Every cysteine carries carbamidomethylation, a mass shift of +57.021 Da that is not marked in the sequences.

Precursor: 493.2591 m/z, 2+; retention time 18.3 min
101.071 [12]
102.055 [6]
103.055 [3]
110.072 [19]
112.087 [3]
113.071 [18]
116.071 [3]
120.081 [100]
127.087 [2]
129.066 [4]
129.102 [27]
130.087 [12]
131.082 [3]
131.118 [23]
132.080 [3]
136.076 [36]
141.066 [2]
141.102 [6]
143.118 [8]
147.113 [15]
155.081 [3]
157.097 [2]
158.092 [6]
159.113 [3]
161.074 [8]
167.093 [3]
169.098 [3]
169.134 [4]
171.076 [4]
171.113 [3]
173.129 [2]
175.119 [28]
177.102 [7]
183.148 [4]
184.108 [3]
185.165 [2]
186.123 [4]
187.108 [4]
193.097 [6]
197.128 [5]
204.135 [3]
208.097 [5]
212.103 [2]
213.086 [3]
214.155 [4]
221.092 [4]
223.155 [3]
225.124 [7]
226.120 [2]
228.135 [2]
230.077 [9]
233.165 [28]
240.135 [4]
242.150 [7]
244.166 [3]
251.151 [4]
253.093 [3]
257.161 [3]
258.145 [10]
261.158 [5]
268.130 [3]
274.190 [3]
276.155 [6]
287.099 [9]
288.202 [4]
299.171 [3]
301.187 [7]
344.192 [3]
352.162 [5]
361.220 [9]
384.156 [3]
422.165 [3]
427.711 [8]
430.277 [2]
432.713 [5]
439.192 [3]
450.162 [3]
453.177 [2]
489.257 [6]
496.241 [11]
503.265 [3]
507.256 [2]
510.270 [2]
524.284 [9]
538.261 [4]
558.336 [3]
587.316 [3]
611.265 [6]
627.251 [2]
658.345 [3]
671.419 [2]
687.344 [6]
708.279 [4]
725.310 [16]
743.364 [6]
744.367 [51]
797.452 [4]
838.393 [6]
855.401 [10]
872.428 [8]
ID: LQGYYSVR (99%)
PTMs: none | Formula: C45H68N12O13 | Error: +0.8 ppm | Matched intensity: 29% | Bond coverage: 7 of 7 | Neutral mass: 984.504 Da | Stretches of unproven order: none
Ion assignments: 101.07 [imm. Q] | 112.09 [imm. R-NH3] | 136.08 [imm. Y] | 158.09 [y1-NH3] | 175.12 [y1] | 214.16 [a2] | 225.12 [b2-NH3] | 242.15 [b2] | 257.16 [y2-NH3] | 274.19 [y2] | 299.17 [b3] | 344.19 [y3-NH3] | 361.22 [y3] | 384.16 [internal-GYY] | 427.71 [y7-H2O 2+] | 507.26 [y4-NH3] | 524.28 [y4] | 687.34 [y5] | 744.37 [y6] | 855.40 [y7-NH3] | 872.43 [y7]

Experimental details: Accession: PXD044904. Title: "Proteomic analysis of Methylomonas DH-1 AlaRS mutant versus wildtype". The biological material was derived from Methylomonas sp. Sample details: strain: DH-1; material: cells; medium: nitrate mineral salts medium with 20% methane. Digestion enzyme: trypsin. Instrument = Q Exactive Plus; fragmentation = HCD.